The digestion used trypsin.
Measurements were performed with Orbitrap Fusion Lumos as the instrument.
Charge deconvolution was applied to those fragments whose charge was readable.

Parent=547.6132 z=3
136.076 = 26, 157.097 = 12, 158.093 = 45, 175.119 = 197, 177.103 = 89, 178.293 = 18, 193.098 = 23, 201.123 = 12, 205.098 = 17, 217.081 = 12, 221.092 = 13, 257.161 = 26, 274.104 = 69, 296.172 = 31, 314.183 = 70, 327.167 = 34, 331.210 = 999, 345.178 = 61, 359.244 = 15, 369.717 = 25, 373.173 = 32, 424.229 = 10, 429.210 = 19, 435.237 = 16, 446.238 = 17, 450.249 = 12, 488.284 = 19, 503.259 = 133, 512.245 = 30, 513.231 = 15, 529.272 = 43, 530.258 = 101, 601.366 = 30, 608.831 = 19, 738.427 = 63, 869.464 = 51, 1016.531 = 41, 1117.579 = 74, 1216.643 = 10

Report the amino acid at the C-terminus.
Arginine, symbol R.

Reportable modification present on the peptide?
None to report.

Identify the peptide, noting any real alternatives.
GFGYVTFMHLEALR
Conf.: confident, 99%

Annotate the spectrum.
175.119 (y(1)+), 177.103 (a(2)+), 1117.579 (y(9)+), 738.427 (y(6)+), 869.464 (y(7)+), 158.093 (y(1)-NH3+), 1016.531 (y(8)+), 601.366 (y(5)+), 136.076 (immonium Y), 369.717 (y(6)++), 608.831 (y(10)++), 488.284 (y(4)+), 205.098 (b(2)+), 435.237 (y(7)++), 359.244 (y(3)+), 1216.643 (y(10)+)

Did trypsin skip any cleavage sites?
Count: 0.

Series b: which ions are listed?
b2.

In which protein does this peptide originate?
TNF receptor-associated factor 6 (TRAF6, Q9Y4K3, Homo sapiens), residues 470 to 483; it is shared, with other genes numbering 1.

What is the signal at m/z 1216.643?
m/z 1216.643 is identified as y(10)+, representing the last 10 residues (VTFMHLEALR), charge 1+.